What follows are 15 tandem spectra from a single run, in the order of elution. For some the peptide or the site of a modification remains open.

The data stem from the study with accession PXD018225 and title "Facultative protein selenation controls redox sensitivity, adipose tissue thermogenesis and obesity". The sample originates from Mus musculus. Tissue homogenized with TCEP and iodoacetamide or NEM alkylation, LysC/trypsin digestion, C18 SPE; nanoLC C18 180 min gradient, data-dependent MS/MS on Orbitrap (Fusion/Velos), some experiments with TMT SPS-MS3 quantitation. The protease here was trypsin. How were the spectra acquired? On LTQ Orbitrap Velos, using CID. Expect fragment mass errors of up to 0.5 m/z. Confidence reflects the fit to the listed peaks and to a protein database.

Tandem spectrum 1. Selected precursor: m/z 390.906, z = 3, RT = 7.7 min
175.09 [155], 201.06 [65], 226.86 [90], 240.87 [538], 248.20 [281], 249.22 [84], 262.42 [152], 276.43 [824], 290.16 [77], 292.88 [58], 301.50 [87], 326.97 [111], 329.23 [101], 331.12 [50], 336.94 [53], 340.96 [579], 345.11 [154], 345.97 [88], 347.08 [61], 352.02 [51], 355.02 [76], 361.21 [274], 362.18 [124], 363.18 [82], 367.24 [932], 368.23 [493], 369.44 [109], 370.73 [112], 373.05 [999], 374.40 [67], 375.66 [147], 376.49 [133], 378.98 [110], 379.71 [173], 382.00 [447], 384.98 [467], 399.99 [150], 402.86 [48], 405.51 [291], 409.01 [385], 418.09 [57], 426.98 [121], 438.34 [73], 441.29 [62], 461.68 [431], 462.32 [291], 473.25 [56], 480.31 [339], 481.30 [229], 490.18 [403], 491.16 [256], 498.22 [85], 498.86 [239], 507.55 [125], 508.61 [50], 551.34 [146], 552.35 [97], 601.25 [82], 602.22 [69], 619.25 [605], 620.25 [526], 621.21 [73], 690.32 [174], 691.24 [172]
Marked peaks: none made
First choice: not identified
Measured neutral mass: 1169.696 Da

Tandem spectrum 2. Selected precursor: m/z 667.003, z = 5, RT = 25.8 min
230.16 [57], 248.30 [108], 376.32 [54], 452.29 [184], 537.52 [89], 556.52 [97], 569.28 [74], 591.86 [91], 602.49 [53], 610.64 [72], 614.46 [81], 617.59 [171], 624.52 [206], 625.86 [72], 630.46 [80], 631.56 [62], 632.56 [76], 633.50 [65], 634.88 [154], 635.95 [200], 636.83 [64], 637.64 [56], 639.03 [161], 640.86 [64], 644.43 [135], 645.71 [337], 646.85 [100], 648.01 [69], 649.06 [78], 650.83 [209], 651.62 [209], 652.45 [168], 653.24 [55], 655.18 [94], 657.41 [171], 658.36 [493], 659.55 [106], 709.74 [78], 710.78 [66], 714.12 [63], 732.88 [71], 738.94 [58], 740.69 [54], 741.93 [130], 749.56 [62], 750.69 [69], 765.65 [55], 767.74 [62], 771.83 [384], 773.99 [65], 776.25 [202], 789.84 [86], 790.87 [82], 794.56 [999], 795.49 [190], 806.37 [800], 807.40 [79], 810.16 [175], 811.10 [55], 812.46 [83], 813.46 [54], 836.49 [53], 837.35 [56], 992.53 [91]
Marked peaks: none made
First choice: unassigned
Measured neutral mass: 3329.979 Da

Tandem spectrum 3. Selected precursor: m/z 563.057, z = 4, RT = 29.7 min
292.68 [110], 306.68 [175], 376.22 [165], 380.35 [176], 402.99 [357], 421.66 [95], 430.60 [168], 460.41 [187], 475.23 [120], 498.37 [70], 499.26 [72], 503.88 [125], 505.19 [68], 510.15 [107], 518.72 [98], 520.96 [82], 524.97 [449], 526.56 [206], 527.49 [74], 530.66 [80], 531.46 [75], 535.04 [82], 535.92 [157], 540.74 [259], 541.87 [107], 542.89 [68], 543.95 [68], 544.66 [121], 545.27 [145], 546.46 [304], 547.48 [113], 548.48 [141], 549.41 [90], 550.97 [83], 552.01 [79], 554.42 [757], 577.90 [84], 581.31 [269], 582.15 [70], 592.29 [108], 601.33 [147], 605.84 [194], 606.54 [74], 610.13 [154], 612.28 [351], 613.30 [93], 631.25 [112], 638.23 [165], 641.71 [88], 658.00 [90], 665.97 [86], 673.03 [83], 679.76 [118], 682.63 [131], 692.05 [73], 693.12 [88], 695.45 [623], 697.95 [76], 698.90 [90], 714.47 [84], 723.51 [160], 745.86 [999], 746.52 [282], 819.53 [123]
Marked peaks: 376.22 -> y1 +K[+229.1629] | 402.99 -> y3++ +AK[+229.1629] | 524.97 -> y5++ +ED | 581.31 -> y6++ +L | 695.45 -> y7++ +C[+125.0477] | 745.86 -> y8++ +T | 819.53 -> y9++ +F | 475.23 -> b2 +[+229.1629]-MN | 612.28 -> b3 +H | 306.68 -> b3++ | 380.35 -> b4++ +F | 544.66 -> b6++ +TC[+125.0477] | 601.33 -> b7++ +L | 665.97 -> b8++ +E | 723.51 -> b9++ +D | 613.30 -> b3 isotope
First choice: [+229.1629]-MNHFTC[+125.0477]LEDAK[+229.1629]K[+229.1629] - almost certain, 99%
Mods: a TMT 6/10/11-plex tag on the N-terminus, N-ethylmaleimide on C6, a TMT 6/10/11-plex tag on K11 and a TMT 6/10/11-plex tag on K12
Intensity explained: 41%
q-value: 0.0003
Measured neutral mass: 2248.199 Da

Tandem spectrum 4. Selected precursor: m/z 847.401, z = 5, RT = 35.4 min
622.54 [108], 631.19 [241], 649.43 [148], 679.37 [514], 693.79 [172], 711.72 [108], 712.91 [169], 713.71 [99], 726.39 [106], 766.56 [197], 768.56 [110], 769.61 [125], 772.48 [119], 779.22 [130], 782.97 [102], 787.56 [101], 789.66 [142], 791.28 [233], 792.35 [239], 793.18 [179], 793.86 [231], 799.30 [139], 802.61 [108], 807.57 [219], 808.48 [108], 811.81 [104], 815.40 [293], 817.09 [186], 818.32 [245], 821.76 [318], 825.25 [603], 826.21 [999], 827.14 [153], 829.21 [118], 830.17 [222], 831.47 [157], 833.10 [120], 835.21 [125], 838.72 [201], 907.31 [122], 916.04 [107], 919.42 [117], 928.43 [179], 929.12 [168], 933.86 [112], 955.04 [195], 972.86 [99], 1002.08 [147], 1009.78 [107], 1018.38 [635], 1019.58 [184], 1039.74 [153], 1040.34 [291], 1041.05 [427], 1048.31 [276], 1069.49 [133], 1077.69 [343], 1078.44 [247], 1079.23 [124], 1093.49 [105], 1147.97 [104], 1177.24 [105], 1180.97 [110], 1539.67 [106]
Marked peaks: none made
First choice: unknown
Measured neutral mass: 4231.969 Da

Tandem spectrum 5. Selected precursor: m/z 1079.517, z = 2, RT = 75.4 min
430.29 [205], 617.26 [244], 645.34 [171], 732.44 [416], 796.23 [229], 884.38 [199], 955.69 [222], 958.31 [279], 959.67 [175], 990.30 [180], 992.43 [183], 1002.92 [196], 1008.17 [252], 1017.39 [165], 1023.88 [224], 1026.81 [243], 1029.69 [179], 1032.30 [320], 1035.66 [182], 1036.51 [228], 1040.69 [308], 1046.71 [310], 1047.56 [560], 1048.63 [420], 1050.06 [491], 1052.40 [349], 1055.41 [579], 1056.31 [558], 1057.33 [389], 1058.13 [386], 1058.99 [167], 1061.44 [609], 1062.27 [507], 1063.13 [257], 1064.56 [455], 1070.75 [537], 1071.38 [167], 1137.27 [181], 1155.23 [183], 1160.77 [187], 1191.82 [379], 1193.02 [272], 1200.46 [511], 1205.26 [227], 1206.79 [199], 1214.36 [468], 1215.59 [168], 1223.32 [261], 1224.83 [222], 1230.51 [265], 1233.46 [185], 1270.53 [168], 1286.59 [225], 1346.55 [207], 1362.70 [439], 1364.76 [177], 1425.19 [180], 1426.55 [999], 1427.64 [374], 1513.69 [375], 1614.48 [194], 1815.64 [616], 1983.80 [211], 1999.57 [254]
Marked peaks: none made
First choice: no reliable match
Measured neutral mass: 2157.019 Da

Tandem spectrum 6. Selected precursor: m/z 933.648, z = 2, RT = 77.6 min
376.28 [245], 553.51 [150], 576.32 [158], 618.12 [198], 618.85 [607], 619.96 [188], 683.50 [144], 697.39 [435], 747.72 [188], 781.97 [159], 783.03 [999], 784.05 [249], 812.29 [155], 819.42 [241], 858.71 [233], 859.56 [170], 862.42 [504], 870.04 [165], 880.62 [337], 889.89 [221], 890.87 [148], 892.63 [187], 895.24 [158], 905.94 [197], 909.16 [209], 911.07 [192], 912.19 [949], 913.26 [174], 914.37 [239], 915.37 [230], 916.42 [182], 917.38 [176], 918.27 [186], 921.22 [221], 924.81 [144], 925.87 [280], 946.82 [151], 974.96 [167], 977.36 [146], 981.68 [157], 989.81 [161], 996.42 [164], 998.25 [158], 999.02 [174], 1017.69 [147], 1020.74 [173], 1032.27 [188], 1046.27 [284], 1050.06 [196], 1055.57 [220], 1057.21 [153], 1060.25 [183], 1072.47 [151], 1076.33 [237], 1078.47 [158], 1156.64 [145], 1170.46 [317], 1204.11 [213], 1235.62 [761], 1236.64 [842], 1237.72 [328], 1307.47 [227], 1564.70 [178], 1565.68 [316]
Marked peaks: none made
First choice: unknown
Measured neutral mass: 1865.281 Da

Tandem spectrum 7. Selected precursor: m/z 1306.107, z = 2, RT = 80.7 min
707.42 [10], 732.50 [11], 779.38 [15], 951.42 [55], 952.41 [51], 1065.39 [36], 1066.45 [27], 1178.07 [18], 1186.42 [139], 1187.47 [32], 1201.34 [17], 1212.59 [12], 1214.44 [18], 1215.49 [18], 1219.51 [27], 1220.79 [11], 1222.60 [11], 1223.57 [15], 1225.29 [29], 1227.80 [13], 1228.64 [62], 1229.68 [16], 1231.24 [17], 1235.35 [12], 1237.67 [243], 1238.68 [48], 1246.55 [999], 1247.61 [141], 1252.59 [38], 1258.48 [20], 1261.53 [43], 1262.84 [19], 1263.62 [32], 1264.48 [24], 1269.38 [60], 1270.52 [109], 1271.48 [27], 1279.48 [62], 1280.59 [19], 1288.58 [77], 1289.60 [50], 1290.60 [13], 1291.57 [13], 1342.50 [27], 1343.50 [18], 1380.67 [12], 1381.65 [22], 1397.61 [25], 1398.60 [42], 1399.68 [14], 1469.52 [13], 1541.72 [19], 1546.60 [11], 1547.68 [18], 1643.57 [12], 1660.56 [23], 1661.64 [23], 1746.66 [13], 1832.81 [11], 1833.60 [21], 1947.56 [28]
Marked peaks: none made
First choice: no peptide assigned
Measured neutral mass: 2610.199 Da

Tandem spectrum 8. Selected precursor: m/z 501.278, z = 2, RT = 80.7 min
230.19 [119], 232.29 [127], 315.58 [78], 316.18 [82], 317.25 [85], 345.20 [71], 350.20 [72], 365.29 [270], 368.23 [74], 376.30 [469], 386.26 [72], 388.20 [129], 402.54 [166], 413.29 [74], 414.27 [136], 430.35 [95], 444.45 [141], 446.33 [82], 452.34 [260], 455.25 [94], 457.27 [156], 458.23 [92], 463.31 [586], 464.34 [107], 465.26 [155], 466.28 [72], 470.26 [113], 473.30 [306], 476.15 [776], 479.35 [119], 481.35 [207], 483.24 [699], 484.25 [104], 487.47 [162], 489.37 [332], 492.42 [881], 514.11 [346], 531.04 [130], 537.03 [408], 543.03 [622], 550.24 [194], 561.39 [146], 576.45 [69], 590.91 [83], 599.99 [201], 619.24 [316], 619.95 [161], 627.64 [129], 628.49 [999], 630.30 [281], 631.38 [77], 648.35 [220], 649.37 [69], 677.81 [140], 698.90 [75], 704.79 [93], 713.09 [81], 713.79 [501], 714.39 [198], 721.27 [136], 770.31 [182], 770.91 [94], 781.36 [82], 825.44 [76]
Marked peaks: none made
First choice: unidentified
Measured neutral mass: 1000.541 Da

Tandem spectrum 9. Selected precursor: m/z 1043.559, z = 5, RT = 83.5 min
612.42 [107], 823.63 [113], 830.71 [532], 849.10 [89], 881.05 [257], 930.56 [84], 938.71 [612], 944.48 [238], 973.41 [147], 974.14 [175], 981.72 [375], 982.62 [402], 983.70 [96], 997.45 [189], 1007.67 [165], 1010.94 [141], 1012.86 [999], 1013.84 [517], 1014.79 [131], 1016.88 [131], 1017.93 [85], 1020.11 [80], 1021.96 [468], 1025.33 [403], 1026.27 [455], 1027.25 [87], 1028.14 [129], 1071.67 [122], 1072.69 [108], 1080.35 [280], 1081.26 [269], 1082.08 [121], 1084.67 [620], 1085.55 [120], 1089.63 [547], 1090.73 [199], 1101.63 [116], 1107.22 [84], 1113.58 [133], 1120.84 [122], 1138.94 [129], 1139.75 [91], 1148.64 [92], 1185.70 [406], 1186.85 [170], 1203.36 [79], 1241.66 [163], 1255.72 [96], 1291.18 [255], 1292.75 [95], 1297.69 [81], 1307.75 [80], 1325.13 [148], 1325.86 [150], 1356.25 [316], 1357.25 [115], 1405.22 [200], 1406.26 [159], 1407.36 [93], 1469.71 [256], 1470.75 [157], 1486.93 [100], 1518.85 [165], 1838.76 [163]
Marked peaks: 830.71 -> y11++ | 881.05 -> y12++ +T | 938.71 -> y13++ +D | 1089.63 -> y16++ +QSS | 1203.36 -> y18++ +QV | 1292.75 -> y28+++ | 1325.13 -> y29+++ +P | 944.48 -> b8 | 1241.66 -> b11 +PSL | 1120.84 -> b18++ | 1291.18 -> b20++ +C[+125.0477]I | 1405.22 -> b22++ +EV | 1469.71 -> b23++ +Q | 1518.85 -> b24++ +V
First choice: [+229.1629]-ALGSLEGSPSLPDQDK[+229.1629]ADC[+125.0477]IEVQVQSSDTPVTQTTEAVK[+229.1629]K[+229.1629] - highly likely, 90%
Mods: a TMT 6/10/11-plex tag on the N-terminus, a TMT 6/10/11-plex tag on K16, N-ethylmaleimide on C19, a TMT 6/10/11-plex tag on K39 and a TMT 6/10/11-plex tag on K40
Intensity explained: 27%
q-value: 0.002
Measured neutral mass: 5212.759 Da

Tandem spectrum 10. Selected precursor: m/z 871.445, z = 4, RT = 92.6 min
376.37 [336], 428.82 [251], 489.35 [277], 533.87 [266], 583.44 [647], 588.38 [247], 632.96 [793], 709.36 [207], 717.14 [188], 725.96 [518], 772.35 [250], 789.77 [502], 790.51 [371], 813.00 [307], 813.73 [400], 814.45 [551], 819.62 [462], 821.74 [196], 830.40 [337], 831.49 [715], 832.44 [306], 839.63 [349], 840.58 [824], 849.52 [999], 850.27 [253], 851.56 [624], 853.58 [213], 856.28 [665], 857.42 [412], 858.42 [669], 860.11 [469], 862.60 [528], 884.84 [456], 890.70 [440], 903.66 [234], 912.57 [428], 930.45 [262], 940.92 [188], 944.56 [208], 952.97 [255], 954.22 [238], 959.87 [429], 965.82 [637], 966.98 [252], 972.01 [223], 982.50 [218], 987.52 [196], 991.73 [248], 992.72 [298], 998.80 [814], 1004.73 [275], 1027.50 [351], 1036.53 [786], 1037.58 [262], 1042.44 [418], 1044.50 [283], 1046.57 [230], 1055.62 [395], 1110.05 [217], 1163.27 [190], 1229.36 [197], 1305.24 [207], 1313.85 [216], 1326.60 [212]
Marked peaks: none made
First choice: unassigned
Measured neutral mass: 3481.751 Da

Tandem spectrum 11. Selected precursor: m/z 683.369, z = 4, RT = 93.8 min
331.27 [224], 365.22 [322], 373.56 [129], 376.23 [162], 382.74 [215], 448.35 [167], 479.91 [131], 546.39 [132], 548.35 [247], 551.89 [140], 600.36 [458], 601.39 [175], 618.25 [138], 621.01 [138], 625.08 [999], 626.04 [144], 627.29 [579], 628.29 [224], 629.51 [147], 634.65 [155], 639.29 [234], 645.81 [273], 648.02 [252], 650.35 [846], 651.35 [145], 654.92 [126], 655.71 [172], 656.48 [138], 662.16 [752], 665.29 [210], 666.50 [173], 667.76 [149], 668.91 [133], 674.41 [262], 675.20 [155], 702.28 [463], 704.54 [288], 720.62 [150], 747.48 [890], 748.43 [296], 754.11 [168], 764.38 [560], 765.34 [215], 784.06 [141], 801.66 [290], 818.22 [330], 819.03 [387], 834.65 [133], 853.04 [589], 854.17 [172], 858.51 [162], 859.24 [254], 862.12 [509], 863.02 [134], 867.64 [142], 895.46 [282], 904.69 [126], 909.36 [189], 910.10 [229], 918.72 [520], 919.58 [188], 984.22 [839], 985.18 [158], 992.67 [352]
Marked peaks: none made
First choice: unidentified
Measured neutral mass: 2729.447 Da

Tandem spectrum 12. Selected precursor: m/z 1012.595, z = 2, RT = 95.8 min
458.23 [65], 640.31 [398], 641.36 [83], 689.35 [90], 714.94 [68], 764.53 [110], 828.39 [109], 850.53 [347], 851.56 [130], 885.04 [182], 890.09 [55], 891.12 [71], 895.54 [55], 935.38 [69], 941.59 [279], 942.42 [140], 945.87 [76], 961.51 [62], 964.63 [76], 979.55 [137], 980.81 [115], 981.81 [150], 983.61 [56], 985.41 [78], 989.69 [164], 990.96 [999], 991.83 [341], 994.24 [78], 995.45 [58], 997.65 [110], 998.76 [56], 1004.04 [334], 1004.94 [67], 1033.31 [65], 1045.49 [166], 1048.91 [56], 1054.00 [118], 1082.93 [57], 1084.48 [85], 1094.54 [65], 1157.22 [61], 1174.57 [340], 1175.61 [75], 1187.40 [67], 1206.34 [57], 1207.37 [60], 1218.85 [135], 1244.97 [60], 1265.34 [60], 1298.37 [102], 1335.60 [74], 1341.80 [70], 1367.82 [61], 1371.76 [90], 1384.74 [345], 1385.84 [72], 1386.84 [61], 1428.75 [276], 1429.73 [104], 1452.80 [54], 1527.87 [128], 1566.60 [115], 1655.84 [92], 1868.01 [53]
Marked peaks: none made
First choice: unidentified
Measured neutral mass: 2023.175 Da

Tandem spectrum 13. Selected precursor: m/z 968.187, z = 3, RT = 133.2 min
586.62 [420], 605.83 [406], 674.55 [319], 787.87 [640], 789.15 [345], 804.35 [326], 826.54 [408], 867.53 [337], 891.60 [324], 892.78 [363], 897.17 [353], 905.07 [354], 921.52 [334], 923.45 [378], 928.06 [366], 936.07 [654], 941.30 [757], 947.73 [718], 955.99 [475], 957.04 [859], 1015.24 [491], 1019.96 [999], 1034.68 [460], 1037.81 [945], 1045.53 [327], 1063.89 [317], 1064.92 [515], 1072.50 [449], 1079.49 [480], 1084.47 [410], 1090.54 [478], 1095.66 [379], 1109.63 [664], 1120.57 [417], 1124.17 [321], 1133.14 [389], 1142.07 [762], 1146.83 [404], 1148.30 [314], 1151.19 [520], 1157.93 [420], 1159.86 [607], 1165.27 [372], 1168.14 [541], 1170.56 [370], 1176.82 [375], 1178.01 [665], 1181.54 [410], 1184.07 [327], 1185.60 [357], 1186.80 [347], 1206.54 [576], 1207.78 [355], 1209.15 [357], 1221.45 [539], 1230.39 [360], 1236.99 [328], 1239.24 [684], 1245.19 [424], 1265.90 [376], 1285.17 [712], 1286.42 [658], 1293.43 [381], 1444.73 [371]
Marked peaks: none made
First choice: unassigned
Measured neutral mass: 2901.539 Da

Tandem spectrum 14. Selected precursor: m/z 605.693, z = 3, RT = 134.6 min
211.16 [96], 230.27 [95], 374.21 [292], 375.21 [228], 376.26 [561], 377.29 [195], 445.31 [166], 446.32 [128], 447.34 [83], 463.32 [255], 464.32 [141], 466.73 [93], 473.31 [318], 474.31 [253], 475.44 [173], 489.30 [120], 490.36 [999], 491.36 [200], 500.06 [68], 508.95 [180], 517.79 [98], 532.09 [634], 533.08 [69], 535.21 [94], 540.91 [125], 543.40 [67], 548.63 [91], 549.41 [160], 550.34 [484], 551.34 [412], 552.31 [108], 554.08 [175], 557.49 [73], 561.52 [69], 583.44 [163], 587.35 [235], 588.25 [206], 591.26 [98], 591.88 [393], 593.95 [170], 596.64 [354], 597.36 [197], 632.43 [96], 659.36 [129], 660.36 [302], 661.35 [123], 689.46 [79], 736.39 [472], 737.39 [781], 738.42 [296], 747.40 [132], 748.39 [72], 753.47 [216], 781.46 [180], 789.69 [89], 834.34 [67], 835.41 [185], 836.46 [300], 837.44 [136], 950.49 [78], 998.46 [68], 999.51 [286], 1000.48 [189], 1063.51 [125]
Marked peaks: 376.26 -> y1 +K[+229.1629] | 489.30 -> y2 +L | 834.34 -> y5 +FVV | 1063.51 -> y7 +ND | 532.09 -> y7++ | 596.64 -> y8++ +Q | 689.46 -> y10++ +SV | 377.29 -> y1 isotope
First choice: [+229.1629]-HASVQNDFVVLK[+229.1629] - about even, 40%
Measured neutral mass: 1814.057 Da

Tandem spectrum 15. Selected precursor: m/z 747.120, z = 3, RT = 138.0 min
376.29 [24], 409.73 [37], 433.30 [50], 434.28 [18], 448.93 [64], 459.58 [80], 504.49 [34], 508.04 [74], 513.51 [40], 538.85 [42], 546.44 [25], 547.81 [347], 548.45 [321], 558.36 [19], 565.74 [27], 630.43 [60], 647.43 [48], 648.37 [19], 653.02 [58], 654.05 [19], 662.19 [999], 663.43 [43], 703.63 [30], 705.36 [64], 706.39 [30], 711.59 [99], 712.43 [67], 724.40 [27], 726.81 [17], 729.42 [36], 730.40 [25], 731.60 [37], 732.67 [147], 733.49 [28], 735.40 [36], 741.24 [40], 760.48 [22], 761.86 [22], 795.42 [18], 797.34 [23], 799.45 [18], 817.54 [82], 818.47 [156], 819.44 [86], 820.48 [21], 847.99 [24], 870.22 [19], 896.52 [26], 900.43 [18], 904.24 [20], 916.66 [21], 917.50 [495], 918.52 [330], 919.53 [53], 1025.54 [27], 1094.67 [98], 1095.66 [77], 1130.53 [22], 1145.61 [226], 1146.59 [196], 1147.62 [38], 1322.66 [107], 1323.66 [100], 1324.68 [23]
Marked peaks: none made
First choice: no confident match
Measured neutral mass: 2238.338 Da